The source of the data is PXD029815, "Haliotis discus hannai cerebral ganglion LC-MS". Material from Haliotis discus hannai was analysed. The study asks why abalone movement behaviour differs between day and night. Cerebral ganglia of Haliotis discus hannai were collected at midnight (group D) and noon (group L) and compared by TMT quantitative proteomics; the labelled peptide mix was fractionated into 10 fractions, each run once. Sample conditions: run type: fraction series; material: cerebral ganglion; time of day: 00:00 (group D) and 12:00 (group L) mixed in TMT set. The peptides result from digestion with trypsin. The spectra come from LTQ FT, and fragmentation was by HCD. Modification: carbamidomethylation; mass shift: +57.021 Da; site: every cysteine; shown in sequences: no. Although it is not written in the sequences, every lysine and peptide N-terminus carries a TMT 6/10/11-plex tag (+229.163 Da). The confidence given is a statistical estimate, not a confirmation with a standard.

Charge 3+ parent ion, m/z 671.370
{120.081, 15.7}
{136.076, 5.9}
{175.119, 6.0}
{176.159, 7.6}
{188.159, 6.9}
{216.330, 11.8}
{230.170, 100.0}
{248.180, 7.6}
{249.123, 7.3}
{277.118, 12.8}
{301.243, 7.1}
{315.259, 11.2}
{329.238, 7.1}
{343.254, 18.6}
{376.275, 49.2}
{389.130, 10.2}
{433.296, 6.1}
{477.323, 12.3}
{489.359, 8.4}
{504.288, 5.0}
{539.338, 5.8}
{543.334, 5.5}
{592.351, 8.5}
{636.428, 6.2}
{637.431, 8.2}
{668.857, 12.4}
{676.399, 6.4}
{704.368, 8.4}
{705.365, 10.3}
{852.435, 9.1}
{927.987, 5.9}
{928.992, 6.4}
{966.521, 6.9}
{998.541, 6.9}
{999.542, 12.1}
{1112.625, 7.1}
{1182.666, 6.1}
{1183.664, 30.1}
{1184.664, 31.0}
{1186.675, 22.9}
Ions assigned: 376.275 -> y(1) +K, 539.338 -> y(2) +Y, 676.399 -> y(3) +H, 329.238 -> b(1) +V, 1182.666 -> b(9)-NH3, 301.243 -> a(1), 120.081 -> imm(F), 136.076 -> imm(Y), 230.170 -> tag ion
Candidate sequences:
* VNSVPNIVFDHYK with a sodium ion in place of a proton (+21.982 Da); the site is not settled, probability 0.40
* other, probability 0.60